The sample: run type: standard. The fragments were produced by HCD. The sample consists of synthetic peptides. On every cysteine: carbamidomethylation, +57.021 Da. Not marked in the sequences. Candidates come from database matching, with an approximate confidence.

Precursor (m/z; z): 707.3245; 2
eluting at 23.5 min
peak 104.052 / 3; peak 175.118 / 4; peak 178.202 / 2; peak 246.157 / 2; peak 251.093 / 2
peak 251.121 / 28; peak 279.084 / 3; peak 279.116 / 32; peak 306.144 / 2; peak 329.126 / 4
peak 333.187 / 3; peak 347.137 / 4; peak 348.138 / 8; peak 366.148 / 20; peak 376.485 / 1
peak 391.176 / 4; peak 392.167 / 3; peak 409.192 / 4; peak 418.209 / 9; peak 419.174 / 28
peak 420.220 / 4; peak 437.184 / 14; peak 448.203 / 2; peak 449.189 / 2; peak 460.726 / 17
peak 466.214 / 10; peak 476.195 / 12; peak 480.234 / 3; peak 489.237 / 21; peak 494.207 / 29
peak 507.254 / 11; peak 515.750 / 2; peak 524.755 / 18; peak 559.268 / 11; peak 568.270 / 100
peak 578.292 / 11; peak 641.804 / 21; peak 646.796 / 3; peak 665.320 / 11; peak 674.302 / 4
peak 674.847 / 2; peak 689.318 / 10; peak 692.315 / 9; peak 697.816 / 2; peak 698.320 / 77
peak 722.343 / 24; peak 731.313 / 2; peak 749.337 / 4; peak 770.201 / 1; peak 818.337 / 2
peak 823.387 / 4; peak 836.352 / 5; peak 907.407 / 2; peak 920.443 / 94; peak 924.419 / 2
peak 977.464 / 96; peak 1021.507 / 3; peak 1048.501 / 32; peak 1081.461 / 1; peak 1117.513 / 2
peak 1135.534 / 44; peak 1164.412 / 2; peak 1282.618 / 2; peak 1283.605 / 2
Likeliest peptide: MFSAGPTGSASSSAR
Estimated probability: 0.99
Calculated monoisotopic mass: 1412.6354 Da; Precursor error: -0.7 ppm; Matched intensity: 92%
Peak identities: 104.05 Imm-M, 175.12 y1, 246.16 y2, 251.12 a2, 279.12 b2, 306.14 FSA internal, 333.19 y3, 348.14 b3-H2O, 366.15 b3, 409.19 a4, 419.17 b4-H2O, 420.22 y4, 437.18 b4, 460.73 y10^2+, 466.21 a5, 476.20 b5-H2O, 480.23 y11-H2O^2+, 489.24 y11^2+, 494.21 b5, 507.25 y5, 515.75 y12-H2O^2+, 524.76 y12^2+, 559.27 y13-H2O^2+, 568.27 y13^2+, 578.29 y6, 641.80 y14^2+, 665.32 y7, 674.30 b7-H2O, 692.32 b7, 698.32 parent-H2O^2+, 722.34 y8, 731.31 b8-H2O, 823.39 y9, 836.35 b9, 907.41 b10, 920.44 y10, 977.46 y11, 1048.50 y12, 1081.46 b12, 1117.51 y13-H2O, 1135.53 y13